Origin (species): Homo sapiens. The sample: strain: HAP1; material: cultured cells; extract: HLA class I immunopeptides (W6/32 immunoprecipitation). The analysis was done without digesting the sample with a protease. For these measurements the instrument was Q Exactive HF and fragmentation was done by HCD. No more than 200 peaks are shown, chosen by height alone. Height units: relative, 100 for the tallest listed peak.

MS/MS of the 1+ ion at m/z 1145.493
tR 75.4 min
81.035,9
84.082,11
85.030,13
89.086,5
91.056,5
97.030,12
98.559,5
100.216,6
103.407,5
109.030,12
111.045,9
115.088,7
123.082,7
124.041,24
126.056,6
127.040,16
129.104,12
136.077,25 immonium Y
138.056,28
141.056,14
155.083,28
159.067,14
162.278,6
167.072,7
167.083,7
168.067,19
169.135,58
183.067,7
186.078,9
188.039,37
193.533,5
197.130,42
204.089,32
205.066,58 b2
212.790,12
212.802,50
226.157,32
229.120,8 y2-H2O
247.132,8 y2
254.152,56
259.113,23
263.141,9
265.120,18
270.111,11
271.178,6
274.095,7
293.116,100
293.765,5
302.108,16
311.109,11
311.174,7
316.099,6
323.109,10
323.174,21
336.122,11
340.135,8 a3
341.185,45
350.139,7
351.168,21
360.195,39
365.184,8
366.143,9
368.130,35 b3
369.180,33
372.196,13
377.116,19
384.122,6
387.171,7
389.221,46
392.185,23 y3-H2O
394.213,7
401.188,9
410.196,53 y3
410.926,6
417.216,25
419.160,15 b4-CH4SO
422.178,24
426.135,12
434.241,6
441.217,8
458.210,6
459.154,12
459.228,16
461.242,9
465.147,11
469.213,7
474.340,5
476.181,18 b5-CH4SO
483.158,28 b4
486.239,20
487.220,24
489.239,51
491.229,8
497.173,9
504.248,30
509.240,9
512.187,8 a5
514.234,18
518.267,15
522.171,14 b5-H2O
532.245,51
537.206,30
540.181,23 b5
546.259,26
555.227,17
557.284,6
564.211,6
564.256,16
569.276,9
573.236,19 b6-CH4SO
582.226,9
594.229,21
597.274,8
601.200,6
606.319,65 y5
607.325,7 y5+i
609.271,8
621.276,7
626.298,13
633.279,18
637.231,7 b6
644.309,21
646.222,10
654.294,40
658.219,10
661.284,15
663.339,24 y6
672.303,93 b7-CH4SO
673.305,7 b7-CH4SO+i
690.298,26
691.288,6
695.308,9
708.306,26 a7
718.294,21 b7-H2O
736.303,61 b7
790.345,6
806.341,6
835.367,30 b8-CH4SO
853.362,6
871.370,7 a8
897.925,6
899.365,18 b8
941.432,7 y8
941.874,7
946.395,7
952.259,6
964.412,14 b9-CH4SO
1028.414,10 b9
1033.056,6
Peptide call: GM(+15.99)YDGPVYEV
Probability: 99%
Chemical formula: C51H72N10O18S; Calculated monoisotopic mass: 1144.4747 Da; Explained intensity: 28%; Bonds covered: 8 of 9; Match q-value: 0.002; Source protein: Dihydropyrimidinase-related protein 1 (CRMP1, Q14194); Protein positions: 497-506; Order not fixed by the main ion series: G1-M2